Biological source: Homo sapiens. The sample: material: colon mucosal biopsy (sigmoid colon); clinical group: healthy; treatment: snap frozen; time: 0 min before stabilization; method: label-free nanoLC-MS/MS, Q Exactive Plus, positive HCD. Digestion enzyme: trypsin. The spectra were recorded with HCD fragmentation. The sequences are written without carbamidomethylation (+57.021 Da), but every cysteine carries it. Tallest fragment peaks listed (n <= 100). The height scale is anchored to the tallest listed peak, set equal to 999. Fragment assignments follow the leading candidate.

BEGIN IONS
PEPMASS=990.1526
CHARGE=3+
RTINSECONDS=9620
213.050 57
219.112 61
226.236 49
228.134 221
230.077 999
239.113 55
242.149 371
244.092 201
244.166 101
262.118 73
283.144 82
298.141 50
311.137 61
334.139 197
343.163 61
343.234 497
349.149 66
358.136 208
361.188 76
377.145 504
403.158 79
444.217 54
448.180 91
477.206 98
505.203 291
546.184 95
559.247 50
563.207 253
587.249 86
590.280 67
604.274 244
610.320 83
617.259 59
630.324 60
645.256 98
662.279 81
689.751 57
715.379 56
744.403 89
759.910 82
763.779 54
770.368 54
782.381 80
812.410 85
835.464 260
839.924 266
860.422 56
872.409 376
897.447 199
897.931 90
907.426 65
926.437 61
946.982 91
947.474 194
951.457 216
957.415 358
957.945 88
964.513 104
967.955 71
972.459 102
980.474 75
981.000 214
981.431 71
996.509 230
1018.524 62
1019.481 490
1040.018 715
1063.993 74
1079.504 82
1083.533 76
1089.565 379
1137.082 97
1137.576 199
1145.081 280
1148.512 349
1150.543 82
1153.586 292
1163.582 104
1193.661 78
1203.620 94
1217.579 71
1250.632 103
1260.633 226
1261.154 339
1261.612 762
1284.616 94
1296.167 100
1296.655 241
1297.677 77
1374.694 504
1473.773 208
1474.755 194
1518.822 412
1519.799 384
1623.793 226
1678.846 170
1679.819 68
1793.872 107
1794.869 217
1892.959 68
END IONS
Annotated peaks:
ion	m/z
b2-NH3	213.050
b2	230.077
internal-FAD	334.139
internal-DVQ	343.163
y3	343.234
a3	349.149
b3	377.145
b4	448.180
b5-NH3	546.184
b5	563.207
b6-NH3	645.256
b6	662.279
y13++	759.910
y7	835.464
y14++	839.924
y15++	897.447
y16++	946.982
y8-NH3	947.474
y8	964.513
y17++	996.509
y18++	1040.018
y19++	1089.565
y20-NH3++	1145.081
y20++	1153.586
y10	1193.661
y22++	1260.633
y23++	1296.167
y13	1518.822
y14	1678.846
y15	1793.872
y15 isotope	1794.869
y16	1892.959
Best candidate: DNFADVQVSVVDCPDLTKEPFTFPVK with an M+1 precursor (confidence 0.90)
Protein match: Ester hydrolase C11orf54 (C11orf54, Q9H0W9); Location: 26-51; Observed mass: 2967.436 Da (M+1 peak); Order not fixed by the main ion series: D1-N2, P14-L16, T17-K18, P20-F23, P24-K26